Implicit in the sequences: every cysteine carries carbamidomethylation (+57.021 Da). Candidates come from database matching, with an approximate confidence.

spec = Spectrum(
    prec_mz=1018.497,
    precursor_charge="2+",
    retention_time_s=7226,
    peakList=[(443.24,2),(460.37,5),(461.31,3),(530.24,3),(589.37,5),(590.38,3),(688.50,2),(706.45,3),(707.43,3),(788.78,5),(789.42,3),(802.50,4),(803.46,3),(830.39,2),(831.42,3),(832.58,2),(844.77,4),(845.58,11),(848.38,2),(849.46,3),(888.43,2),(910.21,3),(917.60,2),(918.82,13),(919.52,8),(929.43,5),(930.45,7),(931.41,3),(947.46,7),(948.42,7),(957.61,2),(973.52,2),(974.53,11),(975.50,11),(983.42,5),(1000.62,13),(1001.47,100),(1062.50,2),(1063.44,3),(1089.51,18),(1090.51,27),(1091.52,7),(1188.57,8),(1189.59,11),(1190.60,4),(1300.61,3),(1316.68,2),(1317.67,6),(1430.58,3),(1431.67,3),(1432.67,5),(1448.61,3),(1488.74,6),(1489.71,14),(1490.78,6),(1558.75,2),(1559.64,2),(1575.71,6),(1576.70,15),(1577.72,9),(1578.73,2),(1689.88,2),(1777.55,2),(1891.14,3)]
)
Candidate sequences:
- EAFLSGDQVDGDNVESLIK (confidence 99%)
Mods: none | Chemical formula: C87H138N22O34 | Intensity explained: 35% | Bonds covered: 13 of 18 | Stretches of unproven order: E1-A2, F3-L4, S16-K19
Fragment annotation: b4-18 (443.24), y4 (460.37), b5-18 (530.24), y5 (589.37), y6 (688.50), y7 (802.50), b8-18 (830.39), b8-17 (831.42), b8-17 13C (832.58), b8 (848.38), y8 (917.60), y17^2+ (918.82), a9 (919.52), b9-18 (929.43), b9-17 (930.45), b9-17 13C (931.41), b9 (947.46), y9 (974.53), b10 (1062.50), y10 (1089.51), y11 (1188.57), y12 (1316.68), b14-17 (1430.58), y13 (1431.67), y14 (1488.74), y15 (1575.71), b15 (1576.70), b15 13C (1577.72)

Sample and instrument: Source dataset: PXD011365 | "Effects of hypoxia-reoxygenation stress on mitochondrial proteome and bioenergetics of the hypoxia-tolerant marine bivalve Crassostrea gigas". Organism(s): Magallana gigas. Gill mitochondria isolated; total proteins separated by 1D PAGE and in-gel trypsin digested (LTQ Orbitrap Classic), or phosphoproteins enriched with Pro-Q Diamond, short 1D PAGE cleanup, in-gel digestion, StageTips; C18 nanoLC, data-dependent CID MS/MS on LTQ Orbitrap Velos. The sample: material: gill mitochondria; extract: phosphoprotein-enriched mitochondrial proteins. The peptides result from digestion with trypsin. The data were collected using CID fragmentation. Expect fragment mass errors of up to 0.5 m/z.